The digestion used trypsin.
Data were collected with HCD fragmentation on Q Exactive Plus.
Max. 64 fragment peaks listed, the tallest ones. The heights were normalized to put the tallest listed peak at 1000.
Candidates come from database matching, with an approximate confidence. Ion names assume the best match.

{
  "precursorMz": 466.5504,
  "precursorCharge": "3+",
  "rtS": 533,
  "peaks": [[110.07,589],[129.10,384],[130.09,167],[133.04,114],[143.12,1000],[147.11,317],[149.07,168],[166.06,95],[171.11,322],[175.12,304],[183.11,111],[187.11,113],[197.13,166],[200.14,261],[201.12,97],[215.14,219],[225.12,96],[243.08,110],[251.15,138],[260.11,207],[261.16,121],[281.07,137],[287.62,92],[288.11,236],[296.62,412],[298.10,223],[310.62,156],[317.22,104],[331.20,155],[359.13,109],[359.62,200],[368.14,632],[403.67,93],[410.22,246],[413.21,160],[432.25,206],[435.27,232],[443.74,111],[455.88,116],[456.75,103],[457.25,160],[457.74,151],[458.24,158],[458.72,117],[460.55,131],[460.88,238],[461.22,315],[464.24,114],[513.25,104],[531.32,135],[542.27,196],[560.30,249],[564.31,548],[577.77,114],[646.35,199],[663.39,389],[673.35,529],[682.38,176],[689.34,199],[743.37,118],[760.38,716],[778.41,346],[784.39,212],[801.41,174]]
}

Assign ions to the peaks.
mz,ion
175.12,y1 +R
435.27,y3 +FI
564.31,y4 +E
663.39,y5 +V
778.41,y6 +D
458.24,y7^2 +H
413.21,y10^3 +HQG
298.10,b2 +C(cam)H
310.62,b5^2 +QGH
368.14,b6^2 +D
542.27,y9-NH3^2
359.13,b6-H2O^2
359.62,b6-NH3^2
133.04,a1
460.55,precursor-H2O^3
460.88,precursor-NH3^3
110.07,immonium H

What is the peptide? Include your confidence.
C(cam)HQGHDVEFIR - 99%